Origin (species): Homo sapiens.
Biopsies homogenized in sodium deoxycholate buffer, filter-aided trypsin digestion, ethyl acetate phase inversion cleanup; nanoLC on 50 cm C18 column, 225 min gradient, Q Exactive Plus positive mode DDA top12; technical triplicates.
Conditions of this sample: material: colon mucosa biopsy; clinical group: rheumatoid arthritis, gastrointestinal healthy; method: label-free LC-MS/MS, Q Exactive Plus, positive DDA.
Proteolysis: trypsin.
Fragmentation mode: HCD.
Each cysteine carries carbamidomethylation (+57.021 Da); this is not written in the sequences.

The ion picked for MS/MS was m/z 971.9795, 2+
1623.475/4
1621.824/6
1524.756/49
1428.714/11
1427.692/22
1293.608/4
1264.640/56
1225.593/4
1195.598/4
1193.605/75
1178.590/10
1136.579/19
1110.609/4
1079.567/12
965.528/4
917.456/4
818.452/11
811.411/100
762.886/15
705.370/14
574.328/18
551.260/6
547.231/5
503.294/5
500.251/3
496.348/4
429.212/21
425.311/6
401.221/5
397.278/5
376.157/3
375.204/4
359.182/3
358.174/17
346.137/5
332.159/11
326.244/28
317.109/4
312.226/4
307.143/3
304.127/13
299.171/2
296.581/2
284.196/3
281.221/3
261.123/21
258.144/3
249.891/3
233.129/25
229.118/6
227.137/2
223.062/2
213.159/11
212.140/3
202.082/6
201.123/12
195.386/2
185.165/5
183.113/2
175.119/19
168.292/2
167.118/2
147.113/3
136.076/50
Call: ASYPPYAGGGGFLMAGSLAR
Posterior probability: 99%
PTMs: none | Formula: C88H131N23O25S | Intensity explained: 76% | Bonds covered: 13 of 19
Ions assigned:
1623.475/4 "?"
1621.824/6 "y17"
1524.756/49 "y16"
1428.714/11 "?"
1427.692/22 "y15"
1293.608/4 "?"
1264.640/56 "y14"
1225.593/4 "?"
1195.598/4 "?"
1193.605/75 "y13"
1178.590/10 "?"
1136.579/19 "y12"
1110.609/4 "?"
1079.567/12 "y11"
965.528/4 "y9"
917.456/4 "?"
818.452/11 "y8"
811.411/100 "y17^2"
762.886/15 "y16^2"
705.370/14 "y7"
574.328/18 "y6"
551.260/6 "?"
547.231/5 "?"
503.294/5 "y5"
500.251/3 "?"
496.348/4 "?"
429.212/21 "internal PPYA"
425.311/6 "?"
401.221/5 "?"
397.278/5 "?"
376.157/3 "?"
375.204/4 "internal GGFL"
359.182/3 "?"
358.174/17 "internal YPP"
346.137/5 "?"
332.159/11 "internal PYA"
326.244/28 "?"
317.109/4 "?"
312.226/4 "?"
307.143/3 "?"
304.127/13 "b3-18"
299.171/2 "?"
296.581/2 "?"
284.196/3 "?"
281.221/3 "?"
261.123/21 "internal YP"
258.144/3 "internal GSL"
249.891/3 "?"
233.129/25 "internal YP-28"
229.118/6 "?"
227.137/2 "?"
223.062/2 "?"
213.159/11 "?"
212.140/3 "?"
202.082/6 "?"
201.123/12 "internal SL"
195.386/2 "?"
185.165/5 "?"
183.113/2 "internal SL-18"
175.119/19 "y1"
168.292/2 "?"
167.118/2 "?"
147.113/3 "?"
136.076/50 "immonium Y"